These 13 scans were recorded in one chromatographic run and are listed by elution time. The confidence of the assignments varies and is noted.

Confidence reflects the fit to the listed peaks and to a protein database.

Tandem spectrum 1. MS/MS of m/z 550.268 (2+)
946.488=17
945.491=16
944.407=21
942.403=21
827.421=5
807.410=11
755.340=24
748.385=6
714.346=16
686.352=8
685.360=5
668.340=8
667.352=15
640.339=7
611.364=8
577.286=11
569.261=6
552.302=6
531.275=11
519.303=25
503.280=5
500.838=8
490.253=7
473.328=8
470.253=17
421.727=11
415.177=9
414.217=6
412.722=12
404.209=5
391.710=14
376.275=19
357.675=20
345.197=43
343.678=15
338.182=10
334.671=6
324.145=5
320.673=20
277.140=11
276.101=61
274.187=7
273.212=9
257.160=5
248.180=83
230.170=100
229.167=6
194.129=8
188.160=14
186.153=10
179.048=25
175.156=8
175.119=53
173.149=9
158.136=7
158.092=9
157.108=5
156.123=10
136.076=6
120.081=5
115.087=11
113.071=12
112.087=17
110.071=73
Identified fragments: nothing assigned
Matches: no confident match

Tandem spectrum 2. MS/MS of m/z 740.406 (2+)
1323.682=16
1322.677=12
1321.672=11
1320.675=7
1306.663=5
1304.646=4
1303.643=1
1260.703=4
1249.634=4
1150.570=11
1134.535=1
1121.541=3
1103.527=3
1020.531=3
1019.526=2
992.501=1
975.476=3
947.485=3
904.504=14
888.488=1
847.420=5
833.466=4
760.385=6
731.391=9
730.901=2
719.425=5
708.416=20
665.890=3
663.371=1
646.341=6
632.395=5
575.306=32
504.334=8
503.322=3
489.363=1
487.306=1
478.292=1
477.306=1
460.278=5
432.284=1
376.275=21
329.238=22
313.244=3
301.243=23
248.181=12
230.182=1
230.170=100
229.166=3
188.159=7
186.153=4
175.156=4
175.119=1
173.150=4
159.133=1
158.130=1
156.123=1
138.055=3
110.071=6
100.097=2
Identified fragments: nothing assigned
Matches: none found

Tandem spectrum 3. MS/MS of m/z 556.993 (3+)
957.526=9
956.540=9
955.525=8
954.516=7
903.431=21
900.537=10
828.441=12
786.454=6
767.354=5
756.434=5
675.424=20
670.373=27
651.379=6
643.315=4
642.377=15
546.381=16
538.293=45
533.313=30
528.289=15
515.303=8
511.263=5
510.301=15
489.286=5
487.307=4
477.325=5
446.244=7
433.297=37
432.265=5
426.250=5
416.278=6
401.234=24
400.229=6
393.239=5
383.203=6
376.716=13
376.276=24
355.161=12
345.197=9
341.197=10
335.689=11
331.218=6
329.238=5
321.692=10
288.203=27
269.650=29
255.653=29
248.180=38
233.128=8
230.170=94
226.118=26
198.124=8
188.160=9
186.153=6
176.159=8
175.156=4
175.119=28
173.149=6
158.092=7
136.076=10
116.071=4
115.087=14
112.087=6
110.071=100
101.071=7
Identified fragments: 376.28: y1+ +K[TMT6plex], 433.30: y2+ +G, 546.38: y3+ +L, 675.42: y4+ +E, 900.54: y6+ +PQ, 331.22: b1+ +[TMT6plex]-T, 432.27: b2+ +T, 533.31: b3+ +T, 670.37: b4+ +H, 335.69: b4++, 786.45: y5-NH3+, 393.24: y5-H2O++, 515.30: b3-H2O+, 642.38: a4+, 355.16: int PQE, 101.07: immonium Q, 110.07: immonium H, 230.17: tag ion
Matches: {"[TMT6plex]-TTTHVPQELGK[TMT6plex]": "99%"}

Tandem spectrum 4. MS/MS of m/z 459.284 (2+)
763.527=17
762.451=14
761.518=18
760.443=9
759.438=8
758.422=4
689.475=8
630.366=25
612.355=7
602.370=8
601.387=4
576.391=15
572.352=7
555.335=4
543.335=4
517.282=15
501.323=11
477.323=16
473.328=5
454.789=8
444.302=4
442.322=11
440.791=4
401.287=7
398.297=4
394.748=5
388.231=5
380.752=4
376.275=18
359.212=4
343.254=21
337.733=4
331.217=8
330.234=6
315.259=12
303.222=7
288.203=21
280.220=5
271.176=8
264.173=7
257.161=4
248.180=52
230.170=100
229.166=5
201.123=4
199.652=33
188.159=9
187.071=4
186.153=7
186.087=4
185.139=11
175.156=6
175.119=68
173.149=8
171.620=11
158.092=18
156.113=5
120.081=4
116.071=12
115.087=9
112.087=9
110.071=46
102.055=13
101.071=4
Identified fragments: nothing assigned
Matches: unassigned

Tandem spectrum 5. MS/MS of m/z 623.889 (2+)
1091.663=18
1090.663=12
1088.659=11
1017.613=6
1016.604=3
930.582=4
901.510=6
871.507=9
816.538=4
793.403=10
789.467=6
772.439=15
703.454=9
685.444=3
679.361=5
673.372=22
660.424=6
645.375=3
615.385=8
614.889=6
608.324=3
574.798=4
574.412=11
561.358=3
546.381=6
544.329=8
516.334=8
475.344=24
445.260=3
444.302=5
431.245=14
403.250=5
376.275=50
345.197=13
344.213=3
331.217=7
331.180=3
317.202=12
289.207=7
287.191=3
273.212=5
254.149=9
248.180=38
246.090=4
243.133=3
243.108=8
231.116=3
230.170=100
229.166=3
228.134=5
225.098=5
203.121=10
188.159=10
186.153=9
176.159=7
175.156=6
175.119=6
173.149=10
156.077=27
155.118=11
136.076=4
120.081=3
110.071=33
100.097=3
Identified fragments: 376.28: y1+ +K[TMT6plex], 475.34: y2+ +V, 574.41: y3+ +V, 703.45: y4+ +E, 816.54: y5+ +L, 930.58: y6+ +N, 317.20: b1+ +[TMT6plex]-S, 431.25: b2+ +N, 544.33: b3+ +L, 673.37: b4+ +E, 772.44: b5+ +V, 871.51: b6+ +V, 685.44: y4-H2O+, 289.21: a1+, 403.25: a2+, 516.33: a3+, 645.38: a4+, 614.89: prec-H2O++, 230.17: tag ion, 615.39: prec-H2O++ isotope
Matches: {"[TMT6plex]-SNLEVVK[TMT6plex]": "80%", "[TMT6plex]-SNIEVVK[TMT6plex]": "15%"}
I/L variants: identical fragment masses.

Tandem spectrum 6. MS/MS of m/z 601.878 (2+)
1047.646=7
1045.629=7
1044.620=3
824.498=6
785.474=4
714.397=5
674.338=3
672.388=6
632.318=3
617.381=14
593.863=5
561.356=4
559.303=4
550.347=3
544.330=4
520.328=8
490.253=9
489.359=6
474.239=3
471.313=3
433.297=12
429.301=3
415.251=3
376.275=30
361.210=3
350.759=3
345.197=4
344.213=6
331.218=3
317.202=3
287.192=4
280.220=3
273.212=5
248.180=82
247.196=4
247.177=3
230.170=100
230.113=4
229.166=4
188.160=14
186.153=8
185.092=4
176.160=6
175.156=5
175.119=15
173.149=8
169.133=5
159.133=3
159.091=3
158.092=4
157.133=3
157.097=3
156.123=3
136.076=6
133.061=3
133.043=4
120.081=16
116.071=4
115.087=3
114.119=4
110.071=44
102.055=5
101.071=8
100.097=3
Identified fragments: 376.28: y1+ +K[TMT6plex], 489.36: y2+ +L, 287.19: b1+ +[TMT6plex]-G, 415.25: b3+ +AG, 714.40: b6+ +IGE, 102.06: immonium E, 230.17: tag ion
Matches: {"[TMT6plex]-GAGIGELK[TMT6plex]": "20%", "[TMT6plex]-GGAALDLK[TMT6plex]": "15%", "another sequence or form": "65%"}
More than one peptide fits the precursor and some of the fragments.

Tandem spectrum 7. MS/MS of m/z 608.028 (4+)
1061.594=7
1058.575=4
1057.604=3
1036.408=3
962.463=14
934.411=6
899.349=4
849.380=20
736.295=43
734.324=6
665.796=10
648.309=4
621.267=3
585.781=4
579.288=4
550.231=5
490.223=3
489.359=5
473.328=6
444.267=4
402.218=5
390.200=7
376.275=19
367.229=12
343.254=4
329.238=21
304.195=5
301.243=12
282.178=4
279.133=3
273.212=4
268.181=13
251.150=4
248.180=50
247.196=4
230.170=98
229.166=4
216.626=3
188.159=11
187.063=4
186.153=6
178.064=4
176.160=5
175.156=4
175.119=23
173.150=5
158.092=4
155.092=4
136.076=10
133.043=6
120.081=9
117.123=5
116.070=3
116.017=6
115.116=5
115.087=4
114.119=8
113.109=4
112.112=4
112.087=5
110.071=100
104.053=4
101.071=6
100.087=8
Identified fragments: nothing assigned
Matches: no reliable match

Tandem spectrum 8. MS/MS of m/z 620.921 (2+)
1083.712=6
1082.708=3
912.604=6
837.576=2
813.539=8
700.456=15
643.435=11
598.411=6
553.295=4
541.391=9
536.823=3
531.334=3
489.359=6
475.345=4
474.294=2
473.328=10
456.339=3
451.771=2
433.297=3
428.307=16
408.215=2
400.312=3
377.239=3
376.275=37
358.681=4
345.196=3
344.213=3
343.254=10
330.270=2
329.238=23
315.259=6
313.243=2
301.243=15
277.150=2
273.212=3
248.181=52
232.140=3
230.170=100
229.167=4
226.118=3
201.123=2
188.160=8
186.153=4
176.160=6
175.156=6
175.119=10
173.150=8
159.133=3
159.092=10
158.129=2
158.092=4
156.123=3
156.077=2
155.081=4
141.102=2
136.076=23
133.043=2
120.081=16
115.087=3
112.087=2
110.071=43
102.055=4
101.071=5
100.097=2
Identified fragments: 376.28: y1+ +K[TMT6plex], 489.36: y2+ +L, 643.44: y4+ +PG, 700.46: y5+ +G, 813.54: y6+ +L, 912.60: y7+ +V, 329.24: b1+ +[TMT6plex]-V, 428.31: b2+ +V, 541.39: b3+ +L, 598.41: b4+ +G, 301.24: a1+, 400.31: a2+, 230.17: tag ion
Matches: {"[TMT6plex]-VVLGPGLK[TMT6plex]": "90%"}

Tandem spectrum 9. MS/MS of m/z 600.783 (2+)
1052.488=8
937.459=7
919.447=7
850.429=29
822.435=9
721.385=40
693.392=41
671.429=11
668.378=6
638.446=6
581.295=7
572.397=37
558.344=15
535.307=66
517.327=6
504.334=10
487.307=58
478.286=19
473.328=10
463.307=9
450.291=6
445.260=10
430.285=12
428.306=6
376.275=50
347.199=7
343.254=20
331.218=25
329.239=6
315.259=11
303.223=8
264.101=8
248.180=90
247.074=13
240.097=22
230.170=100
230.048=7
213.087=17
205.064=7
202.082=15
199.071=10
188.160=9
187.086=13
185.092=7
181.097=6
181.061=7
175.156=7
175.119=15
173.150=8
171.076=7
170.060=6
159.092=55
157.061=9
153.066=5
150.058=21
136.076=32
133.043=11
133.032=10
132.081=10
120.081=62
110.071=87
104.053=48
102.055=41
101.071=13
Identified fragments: 150.06: y1+ +M, 264.10: y2+ +N, 331.22: b1+ +[TMT6plex]-T, 478.29: b2+ +F, 535.31: b3+ +G, 721.39: b4+ +W, 850.43: b5+ +E, 937.46: b6+ +S, 247.07: y2-NH3+, 919.45: b6-H2O+, 303.22: a1+, 450.29: a2+, 693.39: a4+, 822.44: a5+, 102.06: immonium E, 104.05: immonium M, 120.08: immonium F, 159.09: immonium W, 230.17: tag ion
Matches: {"[TMT6plex]-TFGWESNM": "95%"}

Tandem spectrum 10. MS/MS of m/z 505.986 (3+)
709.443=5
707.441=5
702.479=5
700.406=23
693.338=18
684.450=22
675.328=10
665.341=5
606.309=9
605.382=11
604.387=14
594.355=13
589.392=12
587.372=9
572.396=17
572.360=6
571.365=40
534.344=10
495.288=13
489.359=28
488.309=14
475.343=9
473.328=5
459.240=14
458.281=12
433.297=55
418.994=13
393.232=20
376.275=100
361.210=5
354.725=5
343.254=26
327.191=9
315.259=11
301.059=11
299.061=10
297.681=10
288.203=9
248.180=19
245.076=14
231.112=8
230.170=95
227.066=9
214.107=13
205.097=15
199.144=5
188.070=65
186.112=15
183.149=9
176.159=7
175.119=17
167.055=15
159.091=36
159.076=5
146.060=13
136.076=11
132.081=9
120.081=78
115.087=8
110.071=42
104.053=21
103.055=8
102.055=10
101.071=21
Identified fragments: nothing assigned
Matches: none found

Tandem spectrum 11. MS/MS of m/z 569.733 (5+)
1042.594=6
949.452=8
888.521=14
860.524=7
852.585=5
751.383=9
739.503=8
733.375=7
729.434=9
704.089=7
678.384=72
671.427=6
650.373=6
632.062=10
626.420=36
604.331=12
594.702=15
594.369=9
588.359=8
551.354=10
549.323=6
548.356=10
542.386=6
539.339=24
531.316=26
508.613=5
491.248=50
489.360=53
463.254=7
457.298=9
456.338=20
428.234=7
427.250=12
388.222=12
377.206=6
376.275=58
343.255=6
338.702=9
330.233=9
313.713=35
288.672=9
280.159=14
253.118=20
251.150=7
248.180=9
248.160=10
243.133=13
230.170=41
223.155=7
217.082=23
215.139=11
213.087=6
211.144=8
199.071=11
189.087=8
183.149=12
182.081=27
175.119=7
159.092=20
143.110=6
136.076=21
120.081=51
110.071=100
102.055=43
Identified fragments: nothing assigned
Matches: none found

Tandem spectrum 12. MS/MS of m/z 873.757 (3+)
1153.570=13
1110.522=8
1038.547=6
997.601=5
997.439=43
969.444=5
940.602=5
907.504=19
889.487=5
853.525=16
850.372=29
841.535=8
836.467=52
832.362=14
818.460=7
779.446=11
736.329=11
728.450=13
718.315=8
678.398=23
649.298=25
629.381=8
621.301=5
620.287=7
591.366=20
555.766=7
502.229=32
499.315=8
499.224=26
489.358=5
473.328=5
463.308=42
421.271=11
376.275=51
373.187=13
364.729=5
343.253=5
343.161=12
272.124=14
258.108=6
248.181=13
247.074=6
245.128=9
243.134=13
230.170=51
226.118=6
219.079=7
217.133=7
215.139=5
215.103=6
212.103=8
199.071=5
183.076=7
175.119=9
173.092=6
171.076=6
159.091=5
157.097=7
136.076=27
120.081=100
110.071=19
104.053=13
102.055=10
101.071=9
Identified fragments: nothing assigned
Matches: none found

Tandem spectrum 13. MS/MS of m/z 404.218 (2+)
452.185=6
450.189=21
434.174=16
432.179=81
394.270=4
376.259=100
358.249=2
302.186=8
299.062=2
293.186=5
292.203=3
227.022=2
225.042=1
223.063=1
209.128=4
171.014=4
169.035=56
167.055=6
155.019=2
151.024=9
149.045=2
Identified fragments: nothing assigned
Matches: unknown

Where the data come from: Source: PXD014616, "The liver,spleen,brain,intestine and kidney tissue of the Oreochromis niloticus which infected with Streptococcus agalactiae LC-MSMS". Source species: Oreochromis niloticus niloticus. Tissue lysis in urea/SDS, reduction, alkylation, trypsin digestion, TMT labelling, pooling, high-pH reversed-phase fractionation, then nanoLC C18 with Q Exactive MS/MS (m/z 350-1300). Experimental condition: fraction: 10. Enzyme: trypsin. The measurements used Q Exactive as the mass spectrometer and HCD for fragmentation.